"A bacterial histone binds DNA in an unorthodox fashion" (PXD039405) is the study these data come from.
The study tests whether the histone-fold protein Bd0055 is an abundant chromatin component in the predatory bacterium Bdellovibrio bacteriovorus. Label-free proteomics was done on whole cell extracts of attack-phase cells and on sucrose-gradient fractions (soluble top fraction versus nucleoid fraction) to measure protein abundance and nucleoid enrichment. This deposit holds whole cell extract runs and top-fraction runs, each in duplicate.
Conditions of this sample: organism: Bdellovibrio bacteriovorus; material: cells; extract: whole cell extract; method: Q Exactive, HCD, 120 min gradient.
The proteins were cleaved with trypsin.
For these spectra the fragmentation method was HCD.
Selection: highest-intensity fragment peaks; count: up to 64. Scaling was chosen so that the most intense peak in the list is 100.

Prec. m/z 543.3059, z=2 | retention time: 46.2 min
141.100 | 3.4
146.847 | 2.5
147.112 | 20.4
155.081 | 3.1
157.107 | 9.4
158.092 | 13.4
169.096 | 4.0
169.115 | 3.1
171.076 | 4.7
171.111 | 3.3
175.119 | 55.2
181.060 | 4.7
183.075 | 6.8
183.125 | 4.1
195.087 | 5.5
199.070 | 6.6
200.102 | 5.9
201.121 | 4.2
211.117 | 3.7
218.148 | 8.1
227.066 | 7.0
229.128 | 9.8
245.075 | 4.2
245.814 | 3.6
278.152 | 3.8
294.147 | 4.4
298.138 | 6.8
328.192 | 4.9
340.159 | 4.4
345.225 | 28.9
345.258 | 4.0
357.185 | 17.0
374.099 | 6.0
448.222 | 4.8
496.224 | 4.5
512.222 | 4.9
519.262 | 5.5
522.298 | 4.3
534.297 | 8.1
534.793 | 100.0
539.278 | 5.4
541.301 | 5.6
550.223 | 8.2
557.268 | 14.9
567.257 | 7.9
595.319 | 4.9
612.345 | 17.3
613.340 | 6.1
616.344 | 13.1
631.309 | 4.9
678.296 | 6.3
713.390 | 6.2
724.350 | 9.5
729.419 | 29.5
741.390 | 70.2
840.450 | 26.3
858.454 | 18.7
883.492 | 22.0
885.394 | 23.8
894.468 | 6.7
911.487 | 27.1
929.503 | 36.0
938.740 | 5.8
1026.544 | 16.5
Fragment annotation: y1 +R at 175.119, y3 +VA at 345.225, y6 +AAE at 616.344, y7 +L at 729.419, y8 +E at 858.454, y9 +A at 929.503, b3 +RAE at 357.185, b5 +LA at 541.301, b6 +A at 612.345, b7 +E at 741.390, b8 +V at 840.450, b9 +A at 911.487, y1-H2O at 157.107, y1-NH3 at 158.092, y2-NH3 at 229.128, y3-NH3 at 328.192, b2-NH3 at 211.117, b3-NH3 at 340.159, b6-NH3 at 595.319, b7-NH3 at 724.350, b9-NH3 at 894.468, a7 at 713.390, a9 at 883.492, parent-H2O^2 at 534.297, parent-NH3^2 at 534.793, internal VA at 171.111
First choice: RAELAAEVAR [high]
Modifications: none; Monoisotopic mass: 1084.5989 Da; Precursor error: -1.5 ppm; Matched intensity: 69%; Bond coverage: 9 of 9; Species: Bdellovibrio bacteriovorus; Order taken from the database: none